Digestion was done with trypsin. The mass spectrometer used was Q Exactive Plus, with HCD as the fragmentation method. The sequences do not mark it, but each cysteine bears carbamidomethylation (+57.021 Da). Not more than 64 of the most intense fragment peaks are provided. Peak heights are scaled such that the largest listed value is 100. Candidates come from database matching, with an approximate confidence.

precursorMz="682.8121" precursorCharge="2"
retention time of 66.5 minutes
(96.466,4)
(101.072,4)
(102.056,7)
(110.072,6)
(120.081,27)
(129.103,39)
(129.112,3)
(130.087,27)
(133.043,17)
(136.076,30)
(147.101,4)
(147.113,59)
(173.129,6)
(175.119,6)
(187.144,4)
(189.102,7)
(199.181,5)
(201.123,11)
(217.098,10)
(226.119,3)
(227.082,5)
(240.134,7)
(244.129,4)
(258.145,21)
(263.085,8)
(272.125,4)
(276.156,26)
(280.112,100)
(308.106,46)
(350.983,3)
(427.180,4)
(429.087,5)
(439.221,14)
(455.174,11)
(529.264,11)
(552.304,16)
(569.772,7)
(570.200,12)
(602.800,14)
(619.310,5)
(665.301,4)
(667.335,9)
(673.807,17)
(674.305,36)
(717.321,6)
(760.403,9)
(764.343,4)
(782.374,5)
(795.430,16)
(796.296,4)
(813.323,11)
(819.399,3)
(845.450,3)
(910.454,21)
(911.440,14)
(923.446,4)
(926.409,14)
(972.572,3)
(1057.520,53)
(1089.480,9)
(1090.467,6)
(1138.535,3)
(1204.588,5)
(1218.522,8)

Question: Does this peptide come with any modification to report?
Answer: Modifications to report: none.

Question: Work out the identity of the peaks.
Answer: 147.113 y1 +K, 276.156 y2 +E, 439.221 y3 +Y, 552.304 y4 +L, 667.335 y5 +D, 795.430 y6 +K, 910.454 y7 +D, 1057.520 y8 +F, 529.264 y8^2+, 1204.588 y9 +F, 602.800 y9^2+, 308.106 b2 +CF, 455.174 b3 +F, 570.200 b4 +D, 813.323 b6 +KD, 926.409 b7 +L, 1089.480 b8 +Y, 1218.522 b9 +E, 129.103 y1-H2O, 130.087 y1-NH3, 258.145 y2-H2O, 796.296 b6-NH3, 133.043 a1, 280.112 a2, 427.180 a3, 673.807 precursor-H2O^2+, 674.305 precursor-NH3^2+, 244.129 internal-DK, 102.056 Imm-E, 120.081 Imm-F, 136.076 Imm-Y

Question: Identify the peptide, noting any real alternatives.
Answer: CFFDKDLYEK [very strong, 99%]

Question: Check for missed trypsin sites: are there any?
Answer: Missed after K5; count 1.

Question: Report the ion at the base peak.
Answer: The annotation at m/z 280.112 is a2, which stands for the first 2 residues (CF), charge 1+, minus CO.

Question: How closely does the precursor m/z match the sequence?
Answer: The expected m/z is 682.8132, making the error -1.6 ppm.